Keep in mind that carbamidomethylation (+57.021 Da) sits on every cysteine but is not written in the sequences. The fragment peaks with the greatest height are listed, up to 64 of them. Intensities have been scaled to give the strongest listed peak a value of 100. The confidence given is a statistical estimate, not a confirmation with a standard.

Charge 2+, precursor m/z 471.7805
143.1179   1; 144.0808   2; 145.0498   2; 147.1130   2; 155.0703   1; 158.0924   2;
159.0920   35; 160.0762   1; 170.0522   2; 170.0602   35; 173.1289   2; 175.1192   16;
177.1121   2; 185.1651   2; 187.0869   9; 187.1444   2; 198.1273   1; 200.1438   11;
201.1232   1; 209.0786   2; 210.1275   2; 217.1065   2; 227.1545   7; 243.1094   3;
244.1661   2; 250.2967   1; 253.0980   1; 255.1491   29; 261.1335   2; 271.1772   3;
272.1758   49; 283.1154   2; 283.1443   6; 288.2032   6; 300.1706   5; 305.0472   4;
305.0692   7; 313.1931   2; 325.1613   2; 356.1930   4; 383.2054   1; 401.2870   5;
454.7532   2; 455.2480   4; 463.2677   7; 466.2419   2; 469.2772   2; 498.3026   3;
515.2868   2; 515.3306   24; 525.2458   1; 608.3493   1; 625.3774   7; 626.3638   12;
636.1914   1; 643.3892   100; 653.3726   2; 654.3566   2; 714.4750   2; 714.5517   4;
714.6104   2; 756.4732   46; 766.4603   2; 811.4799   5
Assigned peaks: 175.1192 [y1], 288.2032 [y2], 401.2870 [y3], 515.3306 [y4], 643.3892 [y5], 756.4732 [y6], 300.1706 [b2], 158.0924 [y1-NH3], 271.1772 [y2-NH3], 498.3026 [y4-NH3], 626.3638 [y5-NH3], 525.2458 [b4-NH3], 272.1758 [a2], 463.2677 [parent-NH3^2], 243.1094 [QN internal], 356.1930 [IQN internal], 469.2772 [IQNI internal], 159.0920 [imm(W)]
Candidate peptides:
1. WIQNILR 99%
Chemical formula: C44H71N13O10; Monoisotopic mass: 941.5447 Da; Precursor mass error: +1.9 ppm; Intensity explained: 63%; Backbone bonds with an ion: 6 of 6; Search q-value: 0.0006; Residues whose order the peaks leave open: none

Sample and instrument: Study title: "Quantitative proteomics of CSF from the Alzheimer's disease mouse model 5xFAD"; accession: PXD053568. The sample was taken from Mus musculus. The sample: material: cerebrospinal fluid. Digested with trypsin. Acquired on Q Exactive HF with HCD.